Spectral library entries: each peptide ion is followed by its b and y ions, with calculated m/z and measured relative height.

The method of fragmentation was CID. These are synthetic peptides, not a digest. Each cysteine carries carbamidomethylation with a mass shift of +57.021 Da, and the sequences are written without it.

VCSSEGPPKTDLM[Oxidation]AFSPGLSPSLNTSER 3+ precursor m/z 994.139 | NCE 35
347.138 1 b3
391.194 3 y3
452.230 4 y8++
492.241 3 y4
495.746 3 y9++
552.288 3 y10++
580.799 1 y11++
606.284 8 y5
620.234 9 b6
629.325 83 y12++
672.841 24 y13++
709.818 6 b13++
717.287 5 b7
719.368 5 y6
745.337 12 b14++
746.376 4 y14++
781.894 2 y15++
806.400 11 y7
814.340 1 b8
818.871 19 b15++
855.412 3 y16++
862.387 43 b16++
903.453 100 y8
910.913 9 b17++
911.954 5 y17++
939.424 18 b18++
942.435 10 b9
969.467 6 y18++
1019.991 2 y19++
1039.482 41 b20++
1043.483 6 b10
1084.039 3 y20++
1088.008 2 b21++
1103.569 13 y10
1131.525 2 b22++
1132.565 2 y21++
1158.510 3 b11
1160.591 22 y11
1181.091 12 y22++
1188.067 11 b23++
1209.602 15 y23++
1245.088 3 b24++
1257.643 93 y12
1271.594 5 b12
1274.123 5 y24++
1295.612 2 b25++
1317.639 5 y25++
1339.128 2 b26++
1344.675 42 y13
1361.155 3 y26++
1403.649 4 b27++
1418.629 10 b13
1441.171 3 y27++
1489.666 5 b14
1491.744 5 y14
1562.781 3 y15
1636.734 16 b15
1723.767 31 b16

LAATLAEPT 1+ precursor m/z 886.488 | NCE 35
357.213 2 b4
470.297 5 b5
530.282 1 y5
541.334 8 b6
631.330 5 y6
670.377 100 b7
702.367 2 y7
767.430 4 b8
773.404 3 y8

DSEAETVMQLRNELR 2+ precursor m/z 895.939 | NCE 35
288.203 7 y2
417.246 1 y3
531.289 3 y4
579.824 1 y9++
630.348 11 y10++
694.869 1 y11++
730.388 20 y12++
732.305 1 b7
794.909 2 y13++
800.474 1 y6
838.425 100 y14++
863.345 9 b8
1260.589 2 b11
1388.731 4 y11
1503.674 13 b13
1616.758 4 b14

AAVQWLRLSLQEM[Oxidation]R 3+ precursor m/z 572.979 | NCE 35
175.119 2 y1
242.150 10 b3
290.131 4 y4++
322.154 8 y2
346.673 5 y5++
370.208 8 b4
390.189 3 y6++
413.240 17 b7++
446.731 4 y7++
451.197 22 y3
469.782 17 b8++
513.298 39 b9++
524.782 29 y8++
556.288 20 b5
579.255 17 y4
581.324 37 y9++
633.870 19 b11++
669.372 9 b6
674.364 92 y10++
692.340 35 y5
698.391 10 b12++
738.393 100 y11++
771.909 4 b13++
779.372 14 y6
787.927 50 y12++
823.446 5 y13++
825.473 5 b7
892.456 9 y7
938.557 4 b8
1025.589 7 b9
1138.673 3 b10

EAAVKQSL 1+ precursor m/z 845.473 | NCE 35
272.124 9 b3
347.193 2 y3
371.193 26 b4
475.287 45 y4
499.287 14 b5
574.356 30 y5
627.346 100 b6
645.393 18 y6
714.378 75 b7
716.430 9 y7

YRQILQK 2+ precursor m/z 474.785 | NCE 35
147.113 12 y1
275.171 9 y2
281.161 2 b4++
315.203 2 y5++
320.172 8 b2
337.703 8 b5++
388.255 26 y3
393.253 7 y6++
401.732 3 b6++
448.230 10 b3
501.340 3 y4
561.314 41 b4
629.398 8 y5
674.398 100 b5
785.499 3 y6
802.457 90 b6

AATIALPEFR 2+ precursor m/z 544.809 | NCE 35
175.119 4 y1
244.129 8 b3
322.187 33 y2
357.213 18 b4
423.248 3 y7++
428.250 38 b5
451.230 3 y3
473.771 42 y8++
509.290 1 y9++
548.283 42 y4
638.387 2 b7
661.367 82 y5
732.404 100 y6
767.430 2 b8
845.488 15 y7
914.498 2 b9
946.536 3 y8

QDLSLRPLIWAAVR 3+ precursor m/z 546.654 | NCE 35
301.674 5 y5++
345.224 4 y3
357.177 1 b3
416.262 7 y4
463.285 2 y8++
541.335 100 y9++
597.877 5 y10++
602.341 10 y5
641.393 8 y11++
697.935 13 y12++
715.425 1 y6
755.449 2 y13++
925.562 1 y8

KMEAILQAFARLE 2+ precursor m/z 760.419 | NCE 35
260.143 4 b2
261.145 6 y2
343.699 1 b6++
353.698 2 y6++
389.185 6 b3
417.246 14 y3
443.247 5 b8++
460.222 8 b4
474.269 2 y8++
488.283 17 y4
516.781 2 b9++
530.811 3 y9++
552.299 2 b10++
566.330 5 y10++
573.307 30 b5
630.350 96 b11++
635.351 30 y5
686.391 100 b6
696.371 7 y12++
706.388 46 y6
814.449 13 b7
834.447 53 y7
885.486 19 b8
947.531 90 y8
1032.555 12 b9
1060.615 28 y9
1103.592 11 b10
1131.652 31 y10
1259.693 10 b11
1260.695 33 y11
1372.777 2 b12
1391.735 22 y12

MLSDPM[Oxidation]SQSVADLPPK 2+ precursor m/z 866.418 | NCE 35
245.132 1 b2
332.164 2 b3
341.218 64 y3
447.191 12 b4
454.302 26 y4
544.244 2 b5
569.329 6 y5
640.366 15 y6
643.326 100 y12++
691.279 5 b6
700.840 12 y13++
739.435 6 y7
744.356 21 y14++
778.311 4 b7
800.898 8 y15++
826.467 30 y8
906.370 17 b8
954.525 8 y9
993.402 3 b9
1041.557 12 y10
1092.470 9 b10
1163.507 5 b11
1188.593 5 y11
1278.534 26 b12
1285.646 51 y12
1391.618 72 b13
1400.673 11 y13
1487.705 8 y14
1488.671 3 b14